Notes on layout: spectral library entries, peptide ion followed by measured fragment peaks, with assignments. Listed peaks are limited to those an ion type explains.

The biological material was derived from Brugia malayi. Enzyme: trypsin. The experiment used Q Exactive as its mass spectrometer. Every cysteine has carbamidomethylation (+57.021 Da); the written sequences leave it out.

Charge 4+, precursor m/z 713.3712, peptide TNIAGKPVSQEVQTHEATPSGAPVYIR
102.06 11 imm E
110.07 28 imm H
129.07 18 internal-AG
136.08 15 imm Y
167.08 7 internal-PS-H2O
169.10 8 internal-AP
169.13 21 internal-PV-CO
175.12 22 y1
185.09 7 internal-PS
186.12 26 internal-GK
188.10 9 a2
197.13 13 internal-PV
199.07 9 b2-NH3
216.10 100 b2
284.16 10 internal-PVS
288.20 7 y2
324.20 39 y5^2
329.18 25 b3
451.27 21 y3
480.27 18 y9^2
550.33 16 y4
647.39 78 y5
775.44 12 y7
841.44 12 y24^3
841.77 20 y24^3 M+1
862.47 13 y8
879.13 11 y25^3
895.95 6 b17^2
937.47 10 b18-H2O^2
937.97 16 b18-NH3^2
946.48 24 b18^2
959.53 23 y9
1067.03 14 b21^2
1131.61 7 y11
1133.57 12 y21^2
Probability correct: 99%

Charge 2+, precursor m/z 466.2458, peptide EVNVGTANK
102.06 25 a1
129.10 63 y1-H2O
130.09 16 y1-NH3
147.11 31 y1
201.12 100 a2
261.16 39 y2
325.15 56 b3-H2O
332.19 19 y3
490.26 77 y5
589.33 19 y6
703.38 27 y7
Probability correct: 99%

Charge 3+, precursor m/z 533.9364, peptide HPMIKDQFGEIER
101.07 4 imm Q
102.06 6 imm E
110.07 100 imm H
112.09 3 imm R-NH3
120.08 17 imm F
158.09 5 y1-NH3
175.12 22 y1
187.07 4 internal-GE
201.11 13 internal-PM-CO
205.10 2 internal-FG
215.14 4 internal-EI-CO
229.10 13 internal-PM
235.12 12 b2
243.13 2 internal-EI
244.09 4 internal-DQ
287.13 2 y2-NH3
304.16 3 y2
334.14 2 internal-FGE
342.18 2 internal-PMI
348.15 14 b3-H2O
366.16 2 b3
417.24 6 y3
479.24 2 b4
488.25 4 y12^3
527.93 6 parent-H2O^3
546.29 2 y4
561.28 2 y9^2
603.31 14 y5
683.35 2 y11^2
731.87 10 y12^2
732.37 12 y6-H2O
750.38 8 y6
861.41 4 y7-NH3
878.43 4 y7
993.46 5 y8
Probability correct: 99%

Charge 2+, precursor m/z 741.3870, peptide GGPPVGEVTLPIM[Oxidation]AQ
101.07 13 imm Q
102.06 17 imm E
127.09 11 internal-GP-CO
130.05 61 y1-NH3
147.08 97 y1
155.08 14 internal-GP
167.12 9 internal-PP-CO
169.13 13 internal-PV-CO
183.11 15 internal-VT-H2O
183.15 46 internal-LP-CO
191.08 13 internal-M[Oxidation]A-CO
195.11 12 internal-PP
197.13 11 internal-PV
201.09 30 y2-NH3
201.12 10 internal-VT
211.14 38 internal-LP
212.10 22 b3
218.11 52 y2
219.08 14 internal-M[Oxidation]A
294.18 30 internal-PPV
301.15 8 y3-CH4SO
309.15 11 b4
351.20 13 internal-GPPV
358.18 50 internal-PIM[Oxidation]
365.15 23 y3
380.23 9 a5
383.19 9 internal-PVGE
387.19 7 internal-GEVT
408.22 26 b5
429.21 19 internal-PIM[Oxidation]A
465.24 7 b6
480.24 23 internal-PPVGE
482.26 10 internal-PVGEV
511.29 15 y5-CH4SO
575.28 100 y5
579.31 16 internal-PPVGEV
594.29 20 b7
688.37 10 y6
693.35 16 b8
789.42 10 y7
794.40 14 b9
889.47 26 b10-H2O
907.49 54 b10
1117.61 16 b12
Probability correct: 99%

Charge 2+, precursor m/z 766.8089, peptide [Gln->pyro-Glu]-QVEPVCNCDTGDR
102.06 18 imm E
112.09 6 imm R-NH3
133.04 15 imm C(cam)
158.09 6 y1-NH3
169.13 73 internal-PV-CO
175.12 27 y1
183.11 23 a2
197.13 16 internal-PV
209.09 6 internal-EP-H2O
211.11 10 b2
227.10 15 internal-EP
276.07 7 internal-CD
330.14 6 y3-NH3
347.17 11 y3
448.22 34 y4
499.18 6 y8^2
508.28 8 a5
536.27 7 b5
563.24 12 y5
597.24 100 y10^2
723.28 10 y6
820.29 8 y7-NH3
837.32 25 y7
980.32 8 y8-NH3
997.35 54 y8
1193.46 16 y10
Probability correct: 99%